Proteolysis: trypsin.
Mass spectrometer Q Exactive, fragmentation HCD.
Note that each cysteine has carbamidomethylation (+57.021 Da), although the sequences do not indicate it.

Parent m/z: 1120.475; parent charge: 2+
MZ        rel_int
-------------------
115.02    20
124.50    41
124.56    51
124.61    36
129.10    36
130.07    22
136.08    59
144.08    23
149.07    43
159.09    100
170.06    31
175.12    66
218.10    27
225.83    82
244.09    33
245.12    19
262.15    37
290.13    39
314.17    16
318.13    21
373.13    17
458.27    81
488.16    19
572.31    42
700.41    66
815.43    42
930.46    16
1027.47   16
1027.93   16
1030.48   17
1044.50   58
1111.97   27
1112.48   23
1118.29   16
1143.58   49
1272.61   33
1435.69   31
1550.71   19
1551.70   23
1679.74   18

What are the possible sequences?
WMNEEDYEVNDDKNPVSR [confident]

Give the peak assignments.
136.08 imm(Y), 159.09 imm(W), 175.12 y1, 244.09 internal NE, 245.12 y2-NH3, 262.15 y2, 290.13 a2, 318.13 b2, 373.13 internal NEE, 458.27 y4, 488.16 internal NEED, 572.31 y5, 700.41 y6, 815.43 y7, 930.46 y8, 1027.47 y9-NH3, 1044.50 y9, 1111.97 p-NH3²⁺, 1143.58 y10, 1272.61 y11, 1550.71 y13, 1551.70 y13 iso1, 1679.74 y14